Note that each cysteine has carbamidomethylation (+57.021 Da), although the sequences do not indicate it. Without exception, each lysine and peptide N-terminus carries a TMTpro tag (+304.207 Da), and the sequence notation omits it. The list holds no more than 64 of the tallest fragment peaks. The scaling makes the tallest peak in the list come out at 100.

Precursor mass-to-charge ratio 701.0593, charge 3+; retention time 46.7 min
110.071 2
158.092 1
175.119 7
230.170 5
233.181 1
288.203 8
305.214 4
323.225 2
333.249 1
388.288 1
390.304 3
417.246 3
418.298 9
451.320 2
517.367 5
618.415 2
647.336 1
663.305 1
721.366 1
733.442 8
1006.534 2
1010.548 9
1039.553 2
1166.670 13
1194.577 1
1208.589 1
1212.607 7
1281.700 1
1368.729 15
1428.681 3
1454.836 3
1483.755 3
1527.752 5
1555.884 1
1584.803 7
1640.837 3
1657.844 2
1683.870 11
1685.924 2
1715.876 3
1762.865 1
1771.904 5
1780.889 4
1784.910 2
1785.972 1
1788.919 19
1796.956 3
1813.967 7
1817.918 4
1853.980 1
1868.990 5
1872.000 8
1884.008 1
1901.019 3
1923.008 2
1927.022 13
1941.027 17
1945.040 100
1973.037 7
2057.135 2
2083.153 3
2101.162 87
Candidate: IVTDSDSKTEELR
Estimated probability: 0.99
Mods: only the fixed ones
Chemical formula: C77[13C]14H155N19[15N]4O32
Theoretical neutral mass: 2100.1560 Da
Error: +0.1 ppm
Protein's organism: Rattus norvegicus
Stretches of unproven order: S7-K8
Interpreted peaks: 175.119 -> y1 +R, 288.203 -> y2 +L, 417.246 -> y3 +E, 647.336 -> y5 +TE, 1166.670 -> y7 +SK, 1281.700 -> y8 +D, 1368.729 -> y9 +S, 1483.755 -> y10 +D, 1584.803 -> y11 +T, 1683.870 -> y12 +V, 418.298 -> b1 +I, 517.367 -> b2 +V, 618.415 -> b3 +T, 733.442 -> b4 +D, 1454.836 -> b8, 1555.884 -> b9 +T, 1813.967 -> b11 +EE, 158.092 -> y1-NH3, 1796.956 -> b11-NH3, 390.304 -> a1, 1785.972 -> a11, 2101.162 -> precursor, 305.214 -> cleaved tag

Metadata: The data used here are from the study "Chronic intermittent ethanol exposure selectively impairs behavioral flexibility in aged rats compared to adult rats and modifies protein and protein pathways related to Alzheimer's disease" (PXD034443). Taxonomy: Rattus norvegicus. Sample conditions: material: hippocampus; time: young adult (8 weeks old at start); tmt mix: ethanol gavage and water gavage rats; fraction: 21. Digested with trypsin. The instrument in this experiment was Q Exactive HF.